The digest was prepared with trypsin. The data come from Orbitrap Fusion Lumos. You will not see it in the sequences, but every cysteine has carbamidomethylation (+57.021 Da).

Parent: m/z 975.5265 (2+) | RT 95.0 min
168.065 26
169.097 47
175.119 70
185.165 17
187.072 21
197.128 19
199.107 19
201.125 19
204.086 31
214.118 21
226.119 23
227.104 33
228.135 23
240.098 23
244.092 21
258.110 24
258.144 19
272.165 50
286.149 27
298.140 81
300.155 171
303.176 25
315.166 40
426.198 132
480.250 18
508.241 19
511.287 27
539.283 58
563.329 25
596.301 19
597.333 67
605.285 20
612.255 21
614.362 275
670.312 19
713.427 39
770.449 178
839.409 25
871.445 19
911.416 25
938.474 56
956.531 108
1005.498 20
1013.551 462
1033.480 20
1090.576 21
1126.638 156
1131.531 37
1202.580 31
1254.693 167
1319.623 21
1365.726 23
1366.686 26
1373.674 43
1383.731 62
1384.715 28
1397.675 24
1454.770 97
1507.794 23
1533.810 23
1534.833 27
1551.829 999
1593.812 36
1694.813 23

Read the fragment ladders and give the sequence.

For precursor m/z 975.5265 and charge 2+: neutral mass 1949.038 Da.

y ladder from the C-terminus, baseline water + proton = 19.018:
y1 175.119: +156.101 = R
y2 303.176: +128.057 = Q
y(n) 614.362: +311.186 = residues not identified by this step
y(n) 713.427: +99.065 = V
y(n) 770.449: +57.022 = G
y(n) 956.531: +186.082 = W
y(n) 1013.551: +57.020 = G
y(n) 1126.638: +113.087 = L/I
y(n) 1254.693: +128.055 = Q
y(n) 1383.731: +129.038 = E
y(n) 1454.770: +71.039 = A
y(n) 1551.829: +97.059 = P
Beyond the last y ion, up to the whole peptide (MH+): 398.22 = residues not identified by this step

b series, read from the N-terminus, beginning at a proton (1.007):
b(n) 187.072: +186.065 = maybe W, or A + D, or E + G; order not shown
b(n) 300.155: +113.083 = L/I

Given the precursor mass, the b ion at 300.155 and the y ion at 1551.829 break bonds that are 99.07 apart: V

From these steps alone: {186.065}LVPAEQLGWGV{311.186}QR. Mass does not tell L from I, so L stands for either.

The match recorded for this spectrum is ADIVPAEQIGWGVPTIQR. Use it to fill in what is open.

186.065 Da is AD, whose residues add up to 186.064.
311.186 Da is PTI, whose residues add up to 311.185.
Its calculated mass is 1949.037 Da, and the precursor gives 1949.038.

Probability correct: 99%
Annotated peaks: 169.097 int. PA, 175.119 y1, 187.072 b2, 197.128 int. VP, 199.107 int. PT, 240.098 int. EQ-H2O, 258.110 int. EQ, 286.149 y2-NH3, 298.140 int. PAE, 300.155 b3, 303.176 y2, 426.198 int. PAEQ, 539.283 int. PAEQI, 596.301 int. PAEQIG, 597.333 y5-NH3, 614.362 y5, 713.427 y6, 770.449 y7, 956.531 y8, 1013.551 y9, 1126.638 y10, 1254.693 y11, 1365.726 y12-H2O, 1383.731 y12, 1454.770 y13, 1533.810 y14-H2O, 1551.829 y14